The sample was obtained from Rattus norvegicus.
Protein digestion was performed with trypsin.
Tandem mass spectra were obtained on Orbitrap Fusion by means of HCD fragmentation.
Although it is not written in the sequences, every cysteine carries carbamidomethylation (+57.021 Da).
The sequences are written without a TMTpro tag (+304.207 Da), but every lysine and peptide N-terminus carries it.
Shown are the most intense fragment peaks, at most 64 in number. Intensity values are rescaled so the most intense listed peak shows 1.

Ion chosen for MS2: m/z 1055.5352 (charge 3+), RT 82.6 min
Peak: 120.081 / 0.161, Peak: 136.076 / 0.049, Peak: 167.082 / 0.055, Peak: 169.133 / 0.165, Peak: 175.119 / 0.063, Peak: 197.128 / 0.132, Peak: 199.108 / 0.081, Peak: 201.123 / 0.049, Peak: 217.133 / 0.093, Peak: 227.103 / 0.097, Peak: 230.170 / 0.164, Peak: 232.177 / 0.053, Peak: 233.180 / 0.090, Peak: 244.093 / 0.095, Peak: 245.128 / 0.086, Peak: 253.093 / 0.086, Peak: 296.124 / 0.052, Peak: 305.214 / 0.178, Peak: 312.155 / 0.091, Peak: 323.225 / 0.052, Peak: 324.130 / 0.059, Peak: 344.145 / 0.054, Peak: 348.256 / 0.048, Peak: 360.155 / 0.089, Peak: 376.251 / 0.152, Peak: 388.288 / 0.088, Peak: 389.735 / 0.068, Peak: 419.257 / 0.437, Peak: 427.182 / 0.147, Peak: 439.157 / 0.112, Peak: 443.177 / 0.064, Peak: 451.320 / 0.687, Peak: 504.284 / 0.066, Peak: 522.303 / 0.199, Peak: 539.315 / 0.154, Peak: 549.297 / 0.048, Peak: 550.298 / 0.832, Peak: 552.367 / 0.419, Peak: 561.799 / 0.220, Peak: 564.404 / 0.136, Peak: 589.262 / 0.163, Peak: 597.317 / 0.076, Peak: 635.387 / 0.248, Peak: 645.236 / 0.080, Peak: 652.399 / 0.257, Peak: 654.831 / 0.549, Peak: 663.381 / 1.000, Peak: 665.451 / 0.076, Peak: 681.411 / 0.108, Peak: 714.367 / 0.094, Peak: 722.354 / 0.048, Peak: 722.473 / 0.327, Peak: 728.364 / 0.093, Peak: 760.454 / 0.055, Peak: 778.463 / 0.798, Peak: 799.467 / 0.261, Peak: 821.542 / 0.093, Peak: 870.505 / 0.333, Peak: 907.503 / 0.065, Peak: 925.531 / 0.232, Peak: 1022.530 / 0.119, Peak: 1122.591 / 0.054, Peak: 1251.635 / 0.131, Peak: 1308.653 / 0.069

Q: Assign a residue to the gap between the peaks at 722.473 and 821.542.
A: gap=99.069; residue=valine (V); residue mass=99.068

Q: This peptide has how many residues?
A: Peptide length = 23 residues.

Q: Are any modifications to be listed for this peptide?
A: No modifications to list.

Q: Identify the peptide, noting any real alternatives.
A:
#1 AYLFAHDADFMPSEESDLVGTLK	0.90

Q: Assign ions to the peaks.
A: y1 = 451.320; y2 = 564.404; y3 = 665.451; y4 = 722.473; y5 = 821.542; b1 = 376.251; b2 = 539.315; b3 = 652.399; b4 = 799.467; b5 = 870.505; b6^2 = 504.284; b7 = 1122.591; b7^2 = 561.799; b8^2 = 597.317; b9 = 1308.653; b9^2 = 654.831; b10^2 = 728.364; a1 = 348.256; internal-AHD = 324.130; internal-HDAD = 439.157; internal-PSEE = 443.177; internal-PSEESD = 645.236; immonium F = 120.081; immonium Y = 136.076; tag ion = 305.214